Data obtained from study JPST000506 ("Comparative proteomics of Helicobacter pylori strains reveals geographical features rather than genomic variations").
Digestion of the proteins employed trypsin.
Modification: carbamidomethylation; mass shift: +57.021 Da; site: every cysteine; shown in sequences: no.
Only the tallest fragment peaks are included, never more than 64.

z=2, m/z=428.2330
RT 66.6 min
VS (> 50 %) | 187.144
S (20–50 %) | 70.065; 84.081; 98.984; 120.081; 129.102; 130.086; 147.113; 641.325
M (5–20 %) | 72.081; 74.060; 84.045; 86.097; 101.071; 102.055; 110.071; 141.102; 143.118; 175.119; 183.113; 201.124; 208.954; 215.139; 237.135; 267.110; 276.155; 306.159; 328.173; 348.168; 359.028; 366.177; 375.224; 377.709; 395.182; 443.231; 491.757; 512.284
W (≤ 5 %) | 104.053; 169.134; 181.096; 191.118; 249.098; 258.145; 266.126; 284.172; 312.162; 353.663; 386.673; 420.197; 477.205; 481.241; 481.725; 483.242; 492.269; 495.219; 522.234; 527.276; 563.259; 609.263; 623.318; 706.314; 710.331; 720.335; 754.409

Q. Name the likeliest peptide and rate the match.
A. TLEHVEK [confident, 99%]

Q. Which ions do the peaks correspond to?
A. 72.081 [V immonium]; 74.060 [a1+]; 84.045 [E-H2O immonium]; 84.081 [K-NH3 immonium]; 86.097 [L/I immonium]; 102.055 [E immonium]; 110.071 [H immonium]; 129.102 [y1-H2O+]; 130.086 [y1-NH3+]; 147.113 [y1+]; 187.144 [a2+]; 215.139 [b2+]; 237.135 [int HV]; 249.098 [int EH-H2O]; 258.145 [y2-H2O+]; 267.110 [int EH]; 276.155 [y2+]; 312.162 [y5-H2O++]; 348.168 [int EHV-H2O]; 366.177 [int EHV]; 375.224 [y3+]; 377.709 [y6++]; 481.241 [b4+]; 495.219 [int EHVE]; 512.284 [y4+]; 623.318 [y5-H2O+]; 641.325 [y5+]; 754.409 [y6+]

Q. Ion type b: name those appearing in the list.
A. b2 and b4.

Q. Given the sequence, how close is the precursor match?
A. m/z (calc) = 428.2322; error = +1.9 ppm.